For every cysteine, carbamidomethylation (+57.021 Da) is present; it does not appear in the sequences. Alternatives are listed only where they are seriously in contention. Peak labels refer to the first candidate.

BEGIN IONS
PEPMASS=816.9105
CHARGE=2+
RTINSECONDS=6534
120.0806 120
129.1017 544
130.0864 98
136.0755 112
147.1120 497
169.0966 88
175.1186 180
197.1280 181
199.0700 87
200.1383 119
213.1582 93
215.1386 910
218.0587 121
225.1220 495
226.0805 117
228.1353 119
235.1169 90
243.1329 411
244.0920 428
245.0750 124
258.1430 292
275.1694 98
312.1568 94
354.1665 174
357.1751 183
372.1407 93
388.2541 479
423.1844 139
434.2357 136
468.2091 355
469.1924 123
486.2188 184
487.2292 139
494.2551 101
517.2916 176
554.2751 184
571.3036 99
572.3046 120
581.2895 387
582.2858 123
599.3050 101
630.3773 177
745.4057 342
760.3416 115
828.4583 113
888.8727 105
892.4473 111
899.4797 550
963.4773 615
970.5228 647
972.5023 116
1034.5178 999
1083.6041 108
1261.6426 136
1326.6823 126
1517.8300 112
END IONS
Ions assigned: 147.11 [y1]; 275.17 [y2]; 388.25 [y3]; 517.29 [y4]; 630.38 [y5]; 745.41 [y6]; 892.45 [y7]; 963.48 [y8]; 1034.52 [y9]; 1261.64 [y11]; 243.13 [b2]; 486.22 [b4]; 599.31 [b5]; 129.10 [y1-H2O]; 130.09 [y1-NH3]; 258.14 [y2-NH3]; 899.48 [y8-CH4SO]; 970.52 [y9-CH4SO]; 1083.60 [y10-CH4SO]; 1326.68 [y12-CH4SO]; 225.12 [b2-H2O]; 354.17 [b3-H2O]; 468.21 [b4-H2O]; 469.19 [b4-NH3]; 581.29 [b5-H2O]; 582.29 [b5-NH3]; 215.14 [a2]; 571.30 [a5]; 200.14 [int(NL-CO)]; 226.08 [int(EN-H2O)]; 228.14 [int(NL)]; 244.09 [int(EN)]; 357.18 [int(LEN)]
Sequence: ELENLAAM(ox)DLELQK
Probability correct: 0.99
Mods: oxidation on M8
Calculated monoisotopic mass: 1631.8076 Da
Precursor error: -0.7 ppm
Backbone bonds with an ion: 12 of 13
Measured neutral mass: 1631.806 Da
Order not fixed by the main ion series: E1-L2

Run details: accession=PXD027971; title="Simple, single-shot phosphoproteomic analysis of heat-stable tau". The study's record names Macaca mulatta and Rattus norvegicus. The protease here was trypsin. Acquisition was done on Q Exactive.